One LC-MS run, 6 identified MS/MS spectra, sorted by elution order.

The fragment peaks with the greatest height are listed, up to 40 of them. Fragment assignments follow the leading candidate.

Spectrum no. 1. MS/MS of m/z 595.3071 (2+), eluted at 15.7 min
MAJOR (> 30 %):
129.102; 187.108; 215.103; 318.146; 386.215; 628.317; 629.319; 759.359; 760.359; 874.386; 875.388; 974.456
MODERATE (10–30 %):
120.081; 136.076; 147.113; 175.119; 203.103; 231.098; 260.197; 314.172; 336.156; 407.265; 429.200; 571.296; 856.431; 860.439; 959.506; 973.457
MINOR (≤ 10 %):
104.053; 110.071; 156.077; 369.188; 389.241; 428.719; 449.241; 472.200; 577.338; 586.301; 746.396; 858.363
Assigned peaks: y_1-H2O at 129.102; y_1 at 147.113; a_2 at 203.103; b_2 at 231.098; y_3 at 389.241; precursor-H2O 2+ at 586.301; y_6 at 746.396; y_7 at 860.439; y_8 at 959.506
Candidate: TEVNEEVIEK
ID confidence: 90%
Modifications: none | Intensity explained: 17% | Cleavages seen: 5 of 9 | Neutral mass: 1188.600 Da
Further peaks fit a co-eluting peptide: DVVDMGGQPNR/2 at m/z 594.28, with y_1 at 175.119; b_2 at 215.103; b_3 at 314.172; y_3 at 386.215; b_4 at 429.200; y_5 at 571.296; y_6 at 628.317; y_7 at 759.359; y_8 at 874.386; y_9 at 973.457

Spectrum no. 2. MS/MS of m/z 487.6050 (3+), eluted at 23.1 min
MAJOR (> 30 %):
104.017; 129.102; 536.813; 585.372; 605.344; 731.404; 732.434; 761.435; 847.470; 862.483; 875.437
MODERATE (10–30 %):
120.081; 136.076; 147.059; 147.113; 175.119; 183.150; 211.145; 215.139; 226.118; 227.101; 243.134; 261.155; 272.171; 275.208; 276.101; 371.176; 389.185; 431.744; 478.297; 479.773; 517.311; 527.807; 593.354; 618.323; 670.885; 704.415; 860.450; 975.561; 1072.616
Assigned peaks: y_1-H2O at 129.102; a_1 at 147.059; y_1 at 147.113; internal LP-CO at 183.150; internal LP at 211.145; internal TL at 215.139; y_2 at 275.208; b_2 at 276.101; b_3-H2O at 371.176; b_3 at 389.185; y_8 2+ at 431.744; y_9-NH3 2+ at 479.773; y_10-H2O 2+ at 527.807; y_10 2+ at 536.813; y_11 2+ at 593.354; y_5 at 605.344; y_6 at 704.415; y_7 at 761.435; y_8 at 862.483; y_9 at 975.561; y_10 at 1072.616
Candidate: C[+71.0371]TLPLTGVGC[+71.0371]VKK
ID confidence: 90%
Neutral mass: 1459.793 Da

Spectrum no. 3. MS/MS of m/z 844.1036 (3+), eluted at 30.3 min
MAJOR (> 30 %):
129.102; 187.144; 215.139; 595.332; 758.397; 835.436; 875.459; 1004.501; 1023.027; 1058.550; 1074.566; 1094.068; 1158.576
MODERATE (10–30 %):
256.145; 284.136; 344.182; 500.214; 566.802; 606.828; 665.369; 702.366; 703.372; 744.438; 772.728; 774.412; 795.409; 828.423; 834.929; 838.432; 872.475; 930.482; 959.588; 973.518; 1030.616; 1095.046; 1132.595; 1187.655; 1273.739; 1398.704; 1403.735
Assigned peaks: a_2 at 187.144; b_2 at 215.139; b_3 at 344.182; y_10 2+ at 566.802; y_6 at 703.372; y_20 3+ at 772.728; y_7 at 774.412; b_14 2+ at 828.423; precursor-NH3 3+ at 838.432; y_15 2+ at 872.475; y_8 at 875.459; y_9 at 1004.501; y_17 2+ at 1023.027; y_18 2+ at 1058.550; y_19 2+ at 1094.068; y_10 at 1132.595; y_20 2+ at 1158.576; b_12 at 1398.704
Candidate: TIEAAWDNRDLLKETATQDAIR
ID confidence: 90%
Modifications: none | Intensity explained: 54% | Cleavages seen: 10 of 21 | Neutral mass: 2529.289 Da

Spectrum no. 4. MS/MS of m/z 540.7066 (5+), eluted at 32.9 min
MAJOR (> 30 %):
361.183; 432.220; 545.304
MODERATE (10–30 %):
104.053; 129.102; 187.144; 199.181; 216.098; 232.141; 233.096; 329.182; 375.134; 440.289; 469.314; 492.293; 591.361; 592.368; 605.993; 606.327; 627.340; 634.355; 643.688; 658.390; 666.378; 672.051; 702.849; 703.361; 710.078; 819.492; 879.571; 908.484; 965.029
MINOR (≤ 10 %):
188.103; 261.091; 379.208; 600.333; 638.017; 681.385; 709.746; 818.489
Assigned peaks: a_2 at 188.103; b_2 at 216.098; y_2 at 232.141; b_3 at 329.182; y_3 at 361.183; y_4 at 432.220; internal TIKP at 440.289; y_5 at 545.304; b_16 3+ at 605.993; b_16 3+ M+1 at 606.327; b_17 3+ at 643.688; y_6 at 658.390; b_18 3+ at 681.385; b_16 2+ at 908.484; b_17 2+ at 965.029
Candidate: NTIKPQVDKYTINGKDIILLAEGR
ID confidence: 90%
Modifications: none | Intensity explained: 51% | Cleavages seen: 9 of 23 | Neutral mass: 2698.497 Da
Further peaks fit a co-eluting peptide: MENIVIGFR/2 at m/z 539.79, with b_2 at 261.091; b_3 at 375.134; y_3 at 379.208; y_4 at 492.293; y_5 at 591.361; y_7 at 818.489

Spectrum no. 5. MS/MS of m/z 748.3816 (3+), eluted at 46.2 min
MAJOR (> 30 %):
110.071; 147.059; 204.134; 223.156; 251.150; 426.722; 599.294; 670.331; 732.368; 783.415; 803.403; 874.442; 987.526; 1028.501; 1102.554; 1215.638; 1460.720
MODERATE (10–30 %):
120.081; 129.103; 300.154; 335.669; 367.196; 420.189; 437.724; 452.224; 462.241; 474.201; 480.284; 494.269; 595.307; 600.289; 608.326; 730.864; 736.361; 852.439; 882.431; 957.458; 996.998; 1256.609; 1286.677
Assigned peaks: Imm-H at 110.071; Imm-F at 120.081; y_1-H2O at 129.103; y_2 at 204.134; a_2 at 223.156; b_2 at 251.150; b_5 2+ at 300.154; b_6 2+ at 335.669; y_3 at 367.196; internal SNFA at 420.189; y_8 2+ at 437.724; b_4 at 452.224; internal C[+71.0371]ALD at 474.201; y_4 at 480.284; y_9 2+ at 494.269; y_5 at 595.307; b_5 at 599.294; y_11 2+ at 608.326; b_6 at 670.331; y_13 2+ at 730.864; y_6 at 732.368; b_7 at 783.415; y_7 at 803.403; y_8 at 874.442; b_16 2+ at 882.431; b_8 at 957.458; y_9 at 987.526; y_18 2+ at 996.998; b_9 at 1028.501; y_10 at 1102.554; y_11 at 1215.638; b_11 at 1256.609; y_12 at 1286.677; y_13 at 1460.720
Candidate: HLSNFAIC[+71.0371]ALDLAAHDLYGK
ID confidence: 90%
Neutral mass: 2242.123 Da

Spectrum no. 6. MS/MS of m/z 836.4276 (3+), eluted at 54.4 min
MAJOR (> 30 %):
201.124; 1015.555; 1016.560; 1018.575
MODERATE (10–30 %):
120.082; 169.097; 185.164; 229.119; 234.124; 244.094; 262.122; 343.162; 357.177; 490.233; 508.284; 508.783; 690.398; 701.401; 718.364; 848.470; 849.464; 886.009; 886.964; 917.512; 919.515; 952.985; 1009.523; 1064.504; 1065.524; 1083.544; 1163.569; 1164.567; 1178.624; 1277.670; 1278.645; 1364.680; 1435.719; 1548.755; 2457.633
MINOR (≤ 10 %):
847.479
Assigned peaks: Imm-F at 120.082; a_2 at 201.124; b_2 at 229.119; b_3 at 343.162; internal LDQ at 357.177; b_4 at 490.233; y_12 2+ at 718.364; y_15-NH3 2+ at 886.964; y_16 2+ at 952.985; y_17 2+ at 1009.523; y_8 at 1065.524; y_9 at 1178.624; y_11 at 1364.680; y_12 at 1435.719
Candidate: DLNFLDQLIAGEIDNYQIEKR
ID confidence: 90%
Modifications: none | Intensity explained: 33% | Cleavages seen: 8 of 20 | Neutral mass: 2506.261 Da

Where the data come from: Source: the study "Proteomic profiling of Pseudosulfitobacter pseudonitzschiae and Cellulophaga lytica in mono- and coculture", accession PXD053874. The study covers Cellulophaga lytica and Pseudosulfitobacter pseudonitzschiae. Experimental condition: material: cells from agar colonies; medium: RMAR agar (1.2% agar). Digested with trypsin. These are HCD spectra acquired on Orbitrap Exploris 480.